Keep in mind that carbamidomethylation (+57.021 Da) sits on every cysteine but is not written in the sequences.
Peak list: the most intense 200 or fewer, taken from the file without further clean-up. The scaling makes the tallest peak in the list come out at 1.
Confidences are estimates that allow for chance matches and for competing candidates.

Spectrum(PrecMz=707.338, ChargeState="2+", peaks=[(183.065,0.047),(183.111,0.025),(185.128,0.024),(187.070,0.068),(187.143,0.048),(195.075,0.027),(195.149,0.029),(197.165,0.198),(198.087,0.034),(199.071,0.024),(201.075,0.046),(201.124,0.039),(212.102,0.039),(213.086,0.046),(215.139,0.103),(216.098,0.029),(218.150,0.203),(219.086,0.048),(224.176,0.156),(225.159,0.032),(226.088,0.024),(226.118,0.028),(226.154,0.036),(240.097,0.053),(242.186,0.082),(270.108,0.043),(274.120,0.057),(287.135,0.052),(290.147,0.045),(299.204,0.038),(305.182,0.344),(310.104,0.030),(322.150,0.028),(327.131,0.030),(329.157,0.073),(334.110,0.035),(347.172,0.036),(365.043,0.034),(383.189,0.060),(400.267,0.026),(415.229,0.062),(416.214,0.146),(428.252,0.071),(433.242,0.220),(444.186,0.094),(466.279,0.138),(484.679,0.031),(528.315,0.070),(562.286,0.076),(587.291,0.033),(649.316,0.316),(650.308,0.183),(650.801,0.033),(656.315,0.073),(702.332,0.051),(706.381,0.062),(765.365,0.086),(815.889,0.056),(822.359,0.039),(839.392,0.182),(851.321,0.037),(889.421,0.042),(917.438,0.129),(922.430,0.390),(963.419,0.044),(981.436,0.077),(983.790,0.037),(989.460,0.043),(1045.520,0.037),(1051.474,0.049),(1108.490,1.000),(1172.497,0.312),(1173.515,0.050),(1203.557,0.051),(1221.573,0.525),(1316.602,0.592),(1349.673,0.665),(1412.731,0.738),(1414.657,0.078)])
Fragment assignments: y10-CH4SO at 1108.490 | y11-CH4SO at 1221.573 | y8-CH4SO at 922.430 | y3 at 305.182 | y6 at 649.316 | y10 at 1172.497 | y4 at 433.242 | y2 at 218.150 | y7 at 839.392 | b2-H2O at 224.176 | y4-NH3 at 416.214 | b8-CH4SO at 917.438 | b6 at 765.365 | b2 at 242.186 | b8 at 981.436 | y5 at 562.286 | b4 at 428.252 | y4-H2O at 415.229 | b6²⁺ at 383.189 | int(QSA) at 287.135 | y9-CH4SO at 1051.474 | b8-H2O at 963.419 | y7-NH3 at 822.359 | y2-NH3 at 201.124 | b3 at 299.204 | int(GEM(ox)) at 334.110 | b2-NH3 at 225.159
Putative IDs:
1. KLGEM(ox)W(kyn)SEQSAK	0.90
PTMs: oxidation on M5 and oxidation to kynurenine on W6
Matched intensity: 51%
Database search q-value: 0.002
From protein: High mobility group protein B2 (HMGB2, P26583)
Organism: Homo sapiens
Observed mass: 1412.661 Da
Residues the ladder does not order: K1-L2, A11-K12

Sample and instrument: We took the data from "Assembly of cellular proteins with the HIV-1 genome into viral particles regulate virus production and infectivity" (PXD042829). In terms of species, the sample is from Homo sapiens. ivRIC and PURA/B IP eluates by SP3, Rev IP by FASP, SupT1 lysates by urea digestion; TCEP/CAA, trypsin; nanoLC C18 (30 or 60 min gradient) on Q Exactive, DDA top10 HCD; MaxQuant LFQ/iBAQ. Experimental condition: strain: SupT1; material: Flag immunoprecipitate from cell lysate. Protease for the digest: trypsin. Source instrument: Q Exactive. Peaks come from MaxQuant's processed lists, in which most multiply charged fragments are given as 1+.